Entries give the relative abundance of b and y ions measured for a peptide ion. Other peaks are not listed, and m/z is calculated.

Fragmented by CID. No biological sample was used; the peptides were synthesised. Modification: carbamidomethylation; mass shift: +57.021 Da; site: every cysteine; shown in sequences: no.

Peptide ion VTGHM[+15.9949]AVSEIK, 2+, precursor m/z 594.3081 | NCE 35
201.123, int 3 (b2)
260.197, int 9 (y2)
288.174, int 1 (y5^2)
356.676, int 1 (b7^2)
389.239, int 1 (y3)
395.204, int 3 (b4)
397.210, int 1 (y7^2)
400.192, int 3 (b8^2)
464.713, int 3 (b9^2)
465.739, int 10 (y8^2)
476.271, int 11 (y4)
494.250, int 100 (y9^2)
521.255, int 3 (b10^2)
544.774, int 24 (y10^2)
575.340, int 8 (y5)
613.276, int 2 (b6)
646.377, int 6 (y6)
712.345, int 6 (b7)
793.412, int 7 (y7)
799.377, int 1 (b8)
928.419, int 13 (b9)
930.471, int 2 (y8)
987.493, int 9 (y9)
1041.503, int 7 (b10)
1088.541, int 1 (y10)

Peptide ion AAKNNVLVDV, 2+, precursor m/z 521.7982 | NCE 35
143.081, int 1 (b2)
233.113, int 47 (y2)
250.135, int 1 (b5^2)
271.176, int 2 (b3)
299.669, int 1 (b6^2)
332.182, int 16 (y3)
356.211, int 7 (b7^2)
385.219, int 1 (b4)
405.745, int 15 (b8^2)
445.266, int 25 (y4)
450.761, int 1 (y8^2)
463.259, int 56 (b9^2)
486.280, int 1 (y9^2)
499.262, int 11 (b5)
544.334, int 2 (y5)
598.331, int 36 (b6)
658.377, int 1 (y6)
711.415, int 40 (b7)
772.420, int 3 (y7)
810.483, int 100 (b8)
900.515, int 7 (y8)
925.510, int 8 (b9)
971.552, int 1 (y9)

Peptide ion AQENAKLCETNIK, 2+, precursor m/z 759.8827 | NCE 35
260.197, int 4 (y2)
329.146, int 7 (b3)
374.240, int 7 (y3)
378.206, int 3 (b7^2)
439.226, int 4 (y7^2)
443.188, int 8 (b4)
458.221, int 14 (b8^2)
475.287, int 36 (y4)
503.273, int 4 (y8^2)
514.226, int 33 (b5)
573.266, int 11 (b10^2)
595.814, int 36 (y10^2)
604.330, int 25 (y5)
630.288, int 20 (b11^2)
642.321, int 16 (b6)
660.335, int 69 (y11^2)
686.830, int 20 (b12^2)
724.364, int 31 (y12^2)
755.405, int 1 (b7)
764.361, int 18 (y6)
877.445, int 100 (y7)
915.435, int 11 (b8)
1005.540, int 59 (y8)
1044.478, int 28 (b9)
1076.577, int 24 (y9)
1145.526, int 8 (b10)
1190.620, int 22 (y10)
1259.568, int 17 (b11)
1319.662, int 27 (y11)
1372.653, int 25 (b12)
1447.721, int 1 (y12)

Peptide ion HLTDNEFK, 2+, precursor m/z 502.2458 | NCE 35
147.113, int 2 (y1)
234.116, int 2 (b4^2)
251.150, int 47 (b2)
269.137, int 1 (y4^2)
291.138, int 1 (b5^2)
294.181, int 42 (y2)
352.198, int 2 (b3)
355.659, int 1 (b6^2)
423.224, int 1 (y3)
429.193, int 1 (b7^2)
433.716, int 1 (y7^2)
467.225, int 20 (b4)
537.267, int 22 (y4)
581.268, int 2 (b5)
652.294, int 6 (y5)
710.310, int 56 (b6)
753.341, int 100 (y6)
857.379, int 13 (b7)
866.425, int 32 (y7)

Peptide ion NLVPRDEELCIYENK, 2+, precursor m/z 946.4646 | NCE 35
327.203, int 14 (b3)
390.198, int 16 (y3)
424.255, int 6 (b4)
470.234, int 10 (y7^2)
533.780, int 2 (b9^2)
534.755, int 4 (y8^2)
553.262, int 43 (y4)
580.357, int 5 (b5)
613.795, int 16 (b10^2)
666.346, int 21 (y5)
670.337, int 6 (b11^2)
695.383, int 31 (b6)
734.840, int 8 (y11^2)
751.869, int 26 (b12^2)
783.367, int 74 (y12^2)
816.390, int 24 (b13^2)
824.426, int 44 (b7)
826.376, int 34 (y6)
832.901, int 29 (y13^2)
873.412, int 42 (b14^2)
889.443, int 31 (y14^2)
939.460, int 41 (y7)
953.469, int 22 (b8)
1066.553, int 64 (b9)
1068.503, int 15 (y8)
1197.546, int 21 (y9)
1226.583, int 49 (b10)
1312.573, int 28 (y10)
1339.667, int 100 (b11)
1468.674, int 4 (y11)
1502.731, int 55 (b12)
1565.726, int 49 (y12)
1631.773, int 72 (b13)
1664.795, int 4 (y13)
1745.816, int 11 (b14)

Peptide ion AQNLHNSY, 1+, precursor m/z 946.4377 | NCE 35
314.146, int 5 (b3)
383.156, int 2 (y3)
427.230, int 7 (b4)
520.215, int 56 (y4)
564.289, int 79 (b5)
633.299, int 30 (y5)
678.332, int 100 (b6)
747.342, int 44 (y6)
765.364, int 77 (b7)
875.401, int 1 (y7)

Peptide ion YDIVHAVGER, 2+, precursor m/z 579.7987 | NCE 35
175.119, int 3 (y1)
266.148, int 1 (y5^2)
279.098, int 10 (b2)
304.162, int 2 (y2)
314.658, int 1 (b5^2)
334.677, int 29 (y6^2)
350.177, int 3 (b6^2)
361.183, int 19 (y3)
384.212, int 11 (y7^2)
392.182, int 31 (b3)
428.222, int 1 (b8^2)
440.754, int 59 (y8^2)
460.251, int 22 (y4)
491.250, int 8 (b4)
498.267, int 14 (y9^2)
531.289, int 51 (y5)
628.309, int 22 (b5)
668.347, int 100 (y6)
699.346, int 15 (b6)
767.416, int 37 (y7)
798.414, int 17 (b7)
855.436, int 2 (b8)
880.500, int 8 (y8)
984.479, int 8 (b9)
995.527, int 1 (y9)

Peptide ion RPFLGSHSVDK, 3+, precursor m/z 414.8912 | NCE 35
147.113, int 13 (y1)
181.108, int 1 (y3^2)
201.118, int 1 (b3^2)
254.161, int 8 (b2)
257.660, int 1 (b4^2)
262.140, int 7 (y2)
286.171, int 3 (b5^2)
293.153, int 15 (y5^2)
329.687, int 3 (b6^2)
336.669, int 7 (y6^2)
361.208, int 6 (y3)
365.180, int 8 (y7^2)
398.217, int 20 (b7^2)
401.230, int 19 (b3)
421.722, int 2 (y8^2)
441.733, int 28 (b8^2)
448.240, int 36 (y4)
491.267, int 8 (b9^2)
495.256, int 4 (y9^2)
514.314, int 9 (b4)
543.783, int 6 (y10^2)
548.780, int 100 (b10^2)
571.335, int 15 (b5)
585.299, int 9 (y5)
658.367, int 22 (b6)
672.331, int 4 (y6)
729.353, int 9 (y7)
795.426, int 3 (b7)
842.437, int 2 (y8)
882.458, int 1 (b8)
989.505, int 1 (y9)
1086.558, int 1 (y10)

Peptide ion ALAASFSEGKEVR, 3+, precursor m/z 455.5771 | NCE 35
175.119, int 1 (y1)
185.128, int 7 (b2)
202.119, int 1 (y3^2)
256.166, int 2 (b3)
266.166, int 1 (y4^2)
274.187, int 1 (y2)
294.677, int 1 (y5^2)
327.203, int 1 (b4)
359.198, int 1 (y6^2)
402.714, int 1 (y7^2)
403.230, int 1 (y3)
414.235, int 1 (b5)
476.248, int 1 (y8^2)
481.751, int 1 (b10^2)
519.764, int 6 (y9^2)
531.325, int 1 (y4)
546.272, int 1 (b11^2)
555.283, int 11 (y10^2)
588.346, int 1 (y5)
590.801, int 100 (y11^2)
595.806, int 1 (b12^2)
647.344, int 1 (y12^2)
648.335, int 1 (b7)
717.389, int 1 (y6)
777.378, int 1 (b8)
804.421, int 1 (y7)
962.494, int 1 (b10)
1091.537, int 1 (b11)

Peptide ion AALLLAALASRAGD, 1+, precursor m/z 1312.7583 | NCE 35
369.250, int 2 (b4)
418.204, int 2 (y4)
482.334, int 10 (b5)
505.237, int 3 (y5)
553.371, int 32 (b6)
576.274, int 4 (y6)
624.408, int 51 (b7)
689.358, int 8 (y7)
737.492, int 27 (b8)
760.395, int 10 (y8)
808.529, int 18 (b9)
831.432, int 12 (y9)
895.561, int 5 (b10)
944.516, int 12 (y10)
1051.662, int 85 (b11)
1057.600, int 14 (y11)
1122.699, int 14 (b12)
1170.684, int 14 (y12)
1179.721, int 100 (b13)
1241.721, int 4 (y13)

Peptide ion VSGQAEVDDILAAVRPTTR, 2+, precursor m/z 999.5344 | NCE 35
372.188, int 3 (b4)
377.214, int 1 (y3)
443.225, int 2 (b5)
474.267, int 28 (y4)
492.801, int 2 (y9^2)
549.343, int 59 (y10^2)
572.267, int 8 (b6)
606.857, int 100 (y11^2)
630.368, int 5 (y5)
664.370, int 7 (y12^2)
671.336, int 7 (b7)
713.904, int 25 (y13^2)
729.437, int 5 (y6)
778.426, int 5 (y14^2)
786.363, int 11 (b8)
800.474, int 8 (y7)
811.431, int 12 (b16^2)
813.944, int 10 (y15^2)
861.955, int 3 (b17^2)
871.511, int 10 (y8)
877.973, int 5 (y16^2)
901.390, int 21 (b9)
906.484, int 15 (y17^2)
912.479, int 1 (b18^2)
950.000, int 6 (y18^2)
984.595, int 12 (y9)
1014.474, int 3 (b10)
1097.679, int 71 (y10)
1127.558, int 2 (b11)
1198.595, int 2 (b12)
1212.706, int 33 (y11)
1269.632, int 4 (b13)
1327.733, int 4 (y12)
1368.701, int 3 (b14)
1426.801, int 2 (y13)
1524.802, int 22 (b15)
1555.844, int 1 (y14)
1621.854, int 1 (b16)
1626.881, int 1 (y15)
1722.902, int 2 (b17)
1754.940, int 1 (y16)
1823.950, int 5 (b18)
1898.993, int 1 (y18)

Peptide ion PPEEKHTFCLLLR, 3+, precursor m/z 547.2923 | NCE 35
175.119, int 9 (y1)
195.113, int 2 (b2)
201.147, int 4 (y3^2)
288.203, int 8 (y2)
291.150, int 1 (b5^2)
324.155, int 4 (b3)
401.287, int 19 (y3)
410.203, int 13 (b7^2)
411.239, int 4 (y6^2)
453.198, int 13 (b4)
483.738, int 13 (b8^2)
514.371, int 18 (y4)
530.292, int 45 (y8^2)
563.753, int 3 (b9^2)
581.293, int 25 (b5)
594.340, int 5 (y9^2)
620.295, int 10 (b10^2)
658.861, int 11 (y10^2)
674.402, int 40 (y5)
676.837, int 8 (b11^2)
718.352, int 4 (b6)
723.382, int 13 (y11^2)
733.379, int 9 (b12^2)
771.909, int 100 (y12^2)
819.400, int 2 (b7)
821.470, int 20 (y6)
922.518, int 12 (y7)
966.468, int 3 (b8)
1059.577, int 6 (y8)
1187.672, int 1 (y9)
1239.583, int 1 (b10)
1316.714, int 1 (y10)

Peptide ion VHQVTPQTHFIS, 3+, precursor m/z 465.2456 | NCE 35
183.100, int 3 (b3^2)
219.134, int 6 (y2)
232.634, int 1 (b4^2)
237.135, int 1 (b2)
252.134, int 1 (y4^2)
283.158, int 13 (b5^2)
302.658, int 1 (y5^2)
331.685, int 1 (b6^2)
365.193, int 2 (b3)
366.202, int 2 (y3)
395.714, int 4 (b7^2)
415.214, int 32 (y7^2)
446.238, int 3 (b8^2)
464.262, int 1 (b4)
503.261, int 1 (y4)
514.767, int 1 (b9^2)
515.272, int 1 (y9^2)
565.309, int 16 (b5)
579.301, int 4 (y10^2)
588.301, int 9 (b10^2)
604.309, int 4 (y5)
644.844, int 100 (b11^2)
647.831, int 1 (y11^2)
662.362, int 1 (b6)
732.367, int 1 (y6)
790.421, int 1 (b7)
829.420, int 7 (y7)
1028.527, int 1 (b9)